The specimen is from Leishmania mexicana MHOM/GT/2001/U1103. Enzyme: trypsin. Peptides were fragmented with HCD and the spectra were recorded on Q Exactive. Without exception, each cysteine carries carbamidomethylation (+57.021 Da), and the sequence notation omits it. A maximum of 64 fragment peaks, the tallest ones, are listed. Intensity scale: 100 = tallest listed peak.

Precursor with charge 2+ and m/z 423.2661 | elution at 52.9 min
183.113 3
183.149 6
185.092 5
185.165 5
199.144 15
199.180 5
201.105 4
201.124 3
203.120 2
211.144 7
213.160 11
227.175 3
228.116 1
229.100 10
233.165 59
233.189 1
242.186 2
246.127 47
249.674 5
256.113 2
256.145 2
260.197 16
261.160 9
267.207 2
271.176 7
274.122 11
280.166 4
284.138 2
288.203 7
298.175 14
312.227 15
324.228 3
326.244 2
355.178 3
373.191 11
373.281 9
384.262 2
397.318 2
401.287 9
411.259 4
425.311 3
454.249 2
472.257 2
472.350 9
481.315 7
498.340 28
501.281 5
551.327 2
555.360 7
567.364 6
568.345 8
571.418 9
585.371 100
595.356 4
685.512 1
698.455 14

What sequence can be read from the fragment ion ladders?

The precursor ion at m/z 423.2661 carries charge 2+, so its neutral mass is 844.518 Da.

With water plus a proton (19.018) as the starting point, the y ladder from the C-terminus reads:
y2 288.203: +269.185 = perhaps L/I + R (order unknown)
y3 401.287: +113.084 = L/I
y4 498.340: +97.053 = P
y5 585.371: +87.031 = S
y6 698.455: +113.084 = L/I
Whole peptide (MH+) minus the last y ion: 147.07 = F

Putting the steps together: FLSPL(269.185 Da). This is not a full sequence. L = Leu or Ile.

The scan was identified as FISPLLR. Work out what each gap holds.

Gap 269.185 -> LR (269.185)
Calculated mass 844.517 Da; observed 844.518 Da.

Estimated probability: 0.99
What each peak is:
y5: 585.371
a2: 233.165
y4: 498.340
internal ISP: 298.175
y6: 698.455
b2: 261.160
y3: 401.287
y5-NH3: 568.345
y2-NH3: 271.176
y2: 288.203
internal PL: 211.144
y4-NH3: 481.315
internal PL-CO: 183.149
y5-H2O: 567.364
y4²⁺: 249.674
internal SP: 185.092
internal LL-CO: 199.180
internal ISP-H2O: 280.166
internal ISPL: 411.259
internal LL: 227.175
internal IS: 201.124
internal PLL: 324.228
internal IS-H2O: 183.113
y3-NH3: 384.262